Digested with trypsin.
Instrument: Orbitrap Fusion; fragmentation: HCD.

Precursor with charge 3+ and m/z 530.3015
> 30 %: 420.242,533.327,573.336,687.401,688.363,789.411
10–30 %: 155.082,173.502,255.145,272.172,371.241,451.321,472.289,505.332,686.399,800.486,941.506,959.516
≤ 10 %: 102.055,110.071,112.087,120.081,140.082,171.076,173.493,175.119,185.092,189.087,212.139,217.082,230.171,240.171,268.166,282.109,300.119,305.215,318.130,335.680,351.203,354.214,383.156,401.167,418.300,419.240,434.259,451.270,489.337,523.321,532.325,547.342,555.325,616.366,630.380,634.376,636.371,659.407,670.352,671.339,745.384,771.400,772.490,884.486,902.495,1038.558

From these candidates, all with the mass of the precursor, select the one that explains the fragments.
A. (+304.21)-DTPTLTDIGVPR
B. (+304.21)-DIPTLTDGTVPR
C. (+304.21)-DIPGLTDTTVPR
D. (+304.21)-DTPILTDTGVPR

Answer: C ((+304.21)-DIPGLTDTTVPR). Ion types: b and y; matched: 4 for A, 9 for B, 14 for C and 5 for D.

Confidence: firm
Explained peaks:
m/z 112.087: immonium R-NH3
m/z 155.082: internal PG
m/z 175.119: y1
m/z 189.087: internal TD-CO
m/z 217.082: internal TD
m/z 255.145: y2-NH3
m/z 268.166: internal IPG
m/z 272.172: y2
m/z 300.119: internal TDT-H2O
m/z 305.215: cleaved tag
m/z 318.130: internal TDT
m/z 335.680: y6-H2O^2
m/z 354.214: y3-NH3
m/z 371.241: y3
m/z 420.242: b1
m/z 472.289: y4
m/z 505.332: a2
m/z 533.327: b2
m/z 555.325: y5-H2O
m/z 573.336: y5
m/z 630.380: b3
m/z 659.407: a4
m/z 670.352: y6-H2O
m/z 671.339: y6-NH3
m/z 687.401: b4
m/z 688.363: y6
m/z 771.400: y7-H2O
m/z 772.490: a5
m/z 789.411: y7
m/z 800.486: b5
m/z 884.486: y8-H2O
m/z 902.495: y8
m/z 941.506: y9-H2O
m/z 959.516: y9
m/z 1038.558: y10-H2O